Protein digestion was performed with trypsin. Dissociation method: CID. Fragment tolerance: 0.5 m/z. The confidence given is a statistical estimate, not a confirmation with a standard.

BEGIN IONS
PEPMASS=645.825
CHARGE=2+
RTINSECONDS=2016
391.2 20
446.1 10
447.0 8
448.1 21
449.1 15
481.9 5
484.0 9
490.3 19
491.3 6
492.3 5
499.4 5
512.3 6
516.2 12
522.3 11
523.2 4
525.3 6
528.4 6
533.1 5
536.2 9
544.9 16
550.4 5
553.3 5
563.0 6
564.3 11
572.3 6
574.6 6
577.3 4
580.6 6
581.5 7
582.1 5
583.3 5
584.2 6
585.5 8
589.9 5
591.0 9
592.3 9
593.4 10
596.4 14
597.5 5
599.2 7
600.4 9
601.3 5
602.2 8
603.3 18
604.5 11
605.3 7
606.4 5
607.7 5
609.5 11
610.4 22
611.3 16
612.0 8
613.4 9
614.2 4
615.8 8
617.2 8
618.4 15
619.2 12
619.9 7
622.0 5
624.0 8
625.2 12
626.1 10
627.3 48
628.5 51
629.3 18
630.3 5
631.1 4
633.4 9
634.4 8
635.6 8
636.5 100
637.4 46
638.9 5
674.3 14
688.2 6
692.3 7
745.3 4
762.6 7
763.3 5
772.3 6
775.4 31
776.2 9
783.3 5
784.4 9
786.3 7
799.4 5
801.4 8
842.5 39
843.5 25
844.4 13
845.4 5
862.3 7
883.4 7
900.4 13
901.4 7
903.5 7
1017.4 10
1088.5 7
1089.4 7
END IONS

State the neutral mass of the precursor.
1289.635 Da [(m/z − 1.00728) × 2].

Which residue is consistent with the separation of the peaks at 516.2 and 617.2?
The distance between the peaks is 101.0, which fits the residue mass of threonine (T), 101.0.

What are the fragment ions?
391.2 is y3, 490.3 is y4, 603.3 is y5, 674.3 is y6, 775.4 is y7, 903.5 is y8, 1017.4 is y9, 544.9 is y10^2, 610.4 is y11^2, 516.2 is b5, 617.2 is b6, 688.2 is b7, 801.4 is b8, 900.4 is b9, 599.2 is b6-H2O, 783.3 is b8-H2O, 784.4 is b8-NH3, 883.4 is b9-NH3, 636.5 is precursor-H2O^2, 491.3 is y4+i, 901.4 is b9+i

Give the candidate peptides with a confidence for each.
AMANQTALVTDR - confident, 99%

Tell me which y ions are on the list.
y3, y4, y5, y6, y7, y8, y9, y10 and y11.

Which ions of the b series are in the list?
b5, b6, b7, b8 and b9.

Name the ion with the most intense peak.
The ion precursor-H2O^2 gives the peak at m/z 636.5; it corresponds to the whole peptide after loss of water.